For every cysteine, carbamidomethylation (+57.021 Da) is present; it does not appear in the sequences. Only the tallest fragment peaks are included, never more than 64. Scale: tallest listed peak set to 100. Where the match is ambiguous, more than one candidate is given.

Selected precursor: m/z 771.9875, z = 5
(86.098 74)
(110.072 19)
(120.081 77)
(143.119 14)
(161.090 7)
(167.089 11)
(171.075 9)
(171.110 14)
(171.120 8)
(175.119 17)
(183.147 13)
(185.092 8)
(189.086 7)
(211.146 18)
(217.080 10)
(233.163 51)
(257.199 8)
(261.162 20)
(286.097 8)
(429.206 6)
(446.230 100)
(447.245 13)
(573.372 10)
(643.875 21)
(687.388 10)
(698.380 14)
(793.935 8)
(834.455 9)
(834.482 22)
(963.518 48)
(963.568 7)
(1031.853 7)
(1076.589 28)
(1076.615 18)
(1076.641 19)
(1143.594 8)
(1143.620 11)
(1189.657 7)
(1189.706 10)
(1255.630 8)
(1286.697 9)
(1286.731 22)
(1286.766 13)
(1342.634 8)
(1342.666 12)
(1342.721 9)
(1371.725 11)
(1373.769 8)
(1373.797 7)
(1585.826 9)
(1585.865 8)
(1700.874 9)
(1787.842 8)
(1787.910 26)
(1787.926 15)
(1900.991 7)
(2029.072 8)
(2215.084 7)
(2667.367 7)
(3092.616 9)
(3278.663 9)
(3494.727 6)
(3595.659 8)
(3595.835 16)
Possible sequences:
#1 LFTSESVTEGHPDKIADQISDTILDALLREDPSSR (prob. 90%)
Formula: C165H267N45O61
Explained intensity: 50%
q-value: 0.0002
Source protein: S-adenosylmethionine synthase (metK, A0ABN8V6U5)
Species: Streptomyces globisporus
Measured neutral mass: 3854.901 Da
Fragment matches: {"175.119": "y1", "446.230": "y4", "1143.620": "y10", "1371.725": "y12", "1585.865": "y14", "1700.874": "y15", "1787.910": "y16", "1900.991": "y17", "2029.072": "y18", "2215.084": "y20", "3278.663": "y30", "3494.727": "y32", "3595.835": "y33", "261.162": "b2", "429.206": "y4-NH3", "233.163": "a2", "171.075": "internal TS-H2O", "185.092": "internal PS", "189.086": "internal TS", "217.080": "internal SE", "86.098": "imm L/I", "110.072": "imm H", "120.081": "imm F"}

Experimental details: The sample material stems from Streptomyces globisporus. Conditions of this sample: material: mycelium; setting: rhizosphere isolate of wild medicinal plants; medium: ISP-4 broth; time: 3 days growth; extract: intracellular proteins, tryptic digest. The peptides come from proteins digested with trypsin. The mass spectrometer was TripleTOF 5600.